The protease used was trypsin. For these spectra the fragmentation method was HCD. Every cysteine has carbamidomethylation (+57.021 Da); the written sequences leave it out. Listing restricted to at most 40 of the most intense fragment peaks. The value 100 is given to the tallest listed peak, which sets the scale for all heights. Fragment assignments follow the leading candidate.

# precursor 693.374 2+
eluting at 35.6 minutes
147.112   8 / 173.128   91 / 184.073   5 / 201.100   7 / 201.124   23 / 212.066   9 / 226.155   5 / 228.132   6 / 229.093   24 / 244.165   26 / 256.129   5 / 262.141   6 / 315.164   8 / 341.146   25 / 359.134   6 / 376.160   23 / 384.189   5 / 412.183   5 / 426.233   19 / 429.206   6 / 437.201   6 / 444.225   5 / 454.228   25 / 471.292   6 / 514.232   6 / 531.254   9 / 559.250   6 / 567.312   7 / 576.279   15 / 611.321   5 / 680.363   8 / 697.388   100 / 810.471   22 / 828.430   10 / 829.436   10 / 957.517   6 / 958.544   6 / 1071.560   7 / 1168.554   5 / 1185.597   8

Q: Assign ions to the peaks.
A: 147.112 = y1, 173.128 = a2, 201.100 = int(NN-CO), 201.124 = b2, 226.155 = y2-H2O, 228.132 = int(IN), 229.093 = int(NN), 244.165 = y2, 315.164 = b3, 341.146 = int(PEN), 376.160 = int(NNF), 412.183 = b4-NH3, 429.206 = b4, 454.228 = int(IPEN), 471.292 = y4, 559.250 = b5-NH3, 576.279 = b5, 680.363 = y6-NH3, 697.388 = y6, 810.471 = y7

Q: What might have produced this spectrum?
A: SINNFIPENLPK, 0.99

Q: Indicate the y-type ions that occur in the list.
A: y1, y2, y4, y6 and y7.

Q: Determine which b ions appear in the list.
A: b2, b3, b4 and b5.

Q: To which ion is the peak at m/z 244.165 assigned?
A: At m/z 244.165 the ion is y2, which denotes the last 2 residues (PK), charge 1+.

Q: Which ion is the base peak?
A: The signal at m/z 697.388 is annotated y6: the last 6 residues (PENLPK), charge 1+.